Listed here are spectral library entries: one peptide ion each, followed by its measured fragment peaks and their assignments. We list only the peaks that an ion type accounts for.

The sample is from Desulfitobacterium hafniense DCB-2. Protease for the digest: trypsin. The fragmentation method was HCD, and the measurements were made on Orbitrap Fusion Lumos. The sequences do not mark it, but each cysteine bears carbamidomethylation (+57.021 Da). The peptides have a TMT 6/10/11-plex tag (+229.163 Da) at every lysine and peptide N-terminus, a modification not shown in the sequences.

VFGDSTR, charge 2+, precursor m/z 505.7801
112.088 / 6.78 (immonium R-NH3); 120.081 / 10.13 (immonium F); 158.093 / 23.61 (y1-NH3)
161.093 / 3.99 (int. ST-CO); 171.077 / 2.79 (int. ST-H2O); 175.120 / 58.13 (y1)
189.088 / 5.99 (int. ST); 205.098 / 3.57 (int. FG); 230.171 / 70.21 (intact tag)
259.142 / 14.32 (y2-NH3); 276.168 / 8.07 (y2); 301.245 / 29.11 (a1)
320.126 / 9.89 (int. FGD); 329.240 / 38.63 (b1); 345.190 / 6.09 (y3-H2O)
346.174 / 7.61 (y3-NH3); 363.201 / 100.00 (y3); 407.158 / 2.98 (int. FGDS)
448.315 / 3.30 (a2); 461.202 / 4.93 (y4-NH3); 476.310 / 17.13 (b2)
478.228 / 3.87 (y4); 496.775 / 6.70 (p-H2O++); 518.224 / 2.86 (y5-NH3)
533.332 / 16.50 (b3); 535.250 / 9.73 (y5); 648.359 / 97.93 (b4)
665.292 / 8.86 (y6-NH3); 682.318 / 36.29 (y6); 707.396 / 7.85 (a5)
717.380 / 10.18 (b5-H2O); 735.391 / 26.47 (b5); 808.444 / 8.49 (a6)
818.430 / 4.03 (b6-H2O); 836.440 / 5.85 (b6)
Probability correct: 0.99

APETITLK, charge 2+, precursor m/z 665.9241
230.171 / 100.00 (intact tag); 273.213 / 27.34 (a1); 301.209 / 33.36 (b1)
310.141 / 5.13 (int. PET-H2O); 328.152 / 9.43 (int. PET); 376.277 / 19.52 (y1)
441.236 / 2.41 (int. PETI); 489.362 / 10.45 (y2); 499.310 / 2.51 (a3)
527.305 / 7.61 (b3); 542.284 / 1.56 (int. PETIT); 590.410 / 20.83 (y3)
600.358 / 2.30 (a4); 628.354 / 9.57 (b4); 656.918 / 1.98 (p-H2O++)
703.495 / 6.98 (y4); 713.443 / 3.99 (a5); 741.438 / 6.25 (b5)
804.543 / 9.44 (y5); 824.475 / 2.18 (b6-H2O); 842.486 / 6.81 (b6)
933.585 / 4.00 (y6); 937.559 / 1.64 (b7-H2O); 955.570 / 3.14 (b7)
1012.628 / 2.79 (y7-H2O); 1030.639 / 37.04 (y7)
Probability correct: 0.99

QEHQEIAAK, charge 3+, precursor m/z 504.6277
101.072 / 13.31 (immonium Q); 110.072 / 23.35 (immonium H); 230.115 / 5.22 (int. QE-CO)
230.172 / 23.41 (intact tag); 240.099 / 5.29 (int. QE-H2O); 258.110 / 9.30 (int. QE)
266.126 / 2.56 (int. HQ); 312.671 / 26.66 (b3++); 330.236 / 5.05 (a1)
358.231 / 18.68 (b1); 367.695 / 2.48 (b4-H2O++); 376.278 / 36.96 (y1)
376.701 / 67.68 (b4++); 395.170 / 2.02 (int. EHQ); 432.217 / 2.40 (b5-H2O++)
432.709 / 12.07 (b5-NH3++); 435.769 / 2.76 (y6-H2O++); 441.222 / 53.08 (b5++)
447.316 / 56.40 (y2); 459.280 / 14.09 (a2); 487.275 / 70.75 (b2)
489.252 / 2.29 (b6-NH3++); 497.765 / 3.44 (b6++); 498.953 / 3.36 (p-NH3+++)
499.287 / 5.65 (p-NH3+++ isotope); 518.354 / 100.00 (y3); 596.340 / 24.66 (a3)
606.324 / 2.40 (b3-H2O); 624.335 / 74.22 (b3); 631.438 / 38.92 (y4)
742.471 / 5.77 (y5-H2O); 752.394 / 6.16 (b4); 760.481 / 22.56 (y5)
853.441 / 2.02 (a5); 871.514 / 7.80 (y6-NH3); 881.437 / 6.90 (b5)
888.541 / 3.52 (y6)
Probability correct: 0.99

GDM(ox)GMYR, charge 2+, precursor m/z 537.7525
104.053 / 3.01 (immonium M); 112.087 / 2.05 (immonium R-NH3); 136.076 / 15.04 (immonium Y)
158.093 / 6.34 (y1-NH3); 175.120 / 17.25 (y1); 230.171 / 6.48 (intact tag)
287.193 / 2.06 (b1); 321.157 / 10.44 (y2-NH3); 338.183 / 1.83 (y2)
374.226 / 13.50 (a2); 402.221 / 12.35 (b2); 505.753 / 100.00 (p-CH4SO++)
526.246 / 7.55 (y4); 542.280 / 13.99 (b4-CH4SO); 606.279 / 5.21 (b4)
609.284 / 23.79 (y5-CH4SO); 673.321 / 17.00 (b5-CH4SO); 709.326 / 1.75 (a5)
737.321 / 2.41 (b5); 836.387 / 3.22 (b6-CH4SO)
Probability correct: 0.99